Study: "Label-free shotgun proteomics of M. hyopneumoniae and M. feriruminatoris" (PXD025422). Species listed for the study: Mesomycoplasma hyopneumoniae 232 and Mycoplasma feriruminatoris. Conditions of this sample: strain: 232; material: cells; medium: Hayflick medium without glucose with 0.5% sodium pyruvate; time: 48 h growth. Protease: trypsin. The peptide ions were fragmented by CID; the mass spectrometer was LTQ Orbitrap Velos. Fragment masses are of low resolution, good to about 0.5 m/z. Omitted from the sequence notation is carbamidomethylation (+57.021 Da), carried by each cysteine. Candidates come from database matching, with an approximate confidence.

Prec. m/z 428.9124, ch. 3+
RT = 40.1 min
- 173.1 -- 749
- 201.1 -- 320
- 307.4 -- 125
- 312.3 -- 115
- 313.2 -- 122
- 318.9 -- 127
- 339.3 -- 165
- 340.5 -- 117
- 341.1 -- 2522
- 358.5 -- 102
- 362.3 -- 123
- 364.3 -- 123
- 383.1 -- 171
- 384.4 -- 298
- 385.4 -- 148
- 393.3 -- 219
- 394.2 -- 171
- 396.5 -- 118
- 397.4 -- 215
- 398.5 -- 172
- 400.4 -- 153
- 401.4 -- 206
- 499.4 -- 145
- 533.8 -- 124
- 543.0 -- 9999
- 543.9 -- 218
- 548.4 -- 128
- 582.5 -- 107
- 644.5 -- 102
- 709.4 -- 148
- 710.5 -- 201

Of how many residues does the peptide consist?
Residue count: 11.

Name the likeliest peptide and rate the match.
* SISQVEIQRPK: 95%

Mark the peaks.
173.1 -> a(2), 201.1 -> b(2), 543.0 -> y(9)++

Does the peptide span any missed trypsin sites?
It has none.